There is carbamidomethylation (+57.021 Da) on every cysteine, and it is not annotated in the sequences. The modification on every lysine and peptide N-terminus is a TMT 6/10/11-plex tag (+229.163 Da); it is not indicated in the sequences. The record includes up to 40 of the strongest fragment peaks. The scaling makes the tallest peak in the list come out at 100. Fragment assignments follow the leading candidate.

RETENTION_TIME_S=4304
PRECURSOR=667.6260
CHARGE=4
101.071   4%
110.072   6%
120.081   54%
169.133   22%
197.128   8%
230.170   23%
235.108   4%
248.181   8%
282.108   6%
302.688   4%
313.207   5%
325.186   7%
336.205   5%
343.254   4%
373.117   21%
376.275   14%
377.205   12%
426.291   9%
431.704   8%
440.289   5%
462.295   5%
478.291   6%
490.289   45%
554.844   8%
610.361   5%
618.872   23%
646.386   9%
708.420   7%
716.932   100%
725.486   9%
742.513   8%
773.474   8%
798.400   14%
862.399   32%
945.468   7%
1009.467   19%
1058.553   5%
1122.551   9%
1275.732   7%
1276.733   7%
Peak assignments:
* 376.28 = y1 +K
* 742.51 = y4 +PIR
* 440.29 = y5^2 +H
* 554.84 = y7^2 +TQ
* 618.87 = y8^2 +Q
* 716.93 = y10^2 +PV
* 478.29 = y10^3
* 773.47 = y11^2 +I
* 377.21 = b1 +M[+15.9949]
* 490.29 = b2 +I
* 862.40 = b5 +PCD
* 1009.47 = b6 +F
* 1122.55 = b7 +L
* 725.49 = y4-NH3
* 610.36 = y8-NH3^2
* 708.42 = y10-NH3^2
* 426.29 = b2-CH4SO
* 798.40 = b5-CH4SO
* 945.47 = b6-CH4SO
* 1058.55 = b7-CH4SO
* 462.30 = a2
* 169.13 = int PV-CO
* 197.13 = int PV
* 325.19 = int PVQ
* 373.12 = int PCD
* 101.07 = Imm-Q
* 110.07 = Imm-H
* 120.08 = Imm-F
* 230.17 = tag ion
Match: M[+15.9949]IPCDFLIPVQTQHPIRK [0.99]
Formula: C115[13C]8H201N29[15N]2O30S2
Theoretical neutral mass: 2666.4806 Da
Mass error: -2.1 ppm
Intensity explained: 88%
Cleavages seen: 11 of 17

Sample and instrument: The sample derives from Mus musculus. Experimental condition: material: CD4+ T cell blasts; extract: streptavidin affinity purification; mixed: p110δ-AviTag vs control pull-down, unstimulated vs TCR-stimulated. Protease for the digest: trypsin. Instrument: Q Exactive Plus, HCD.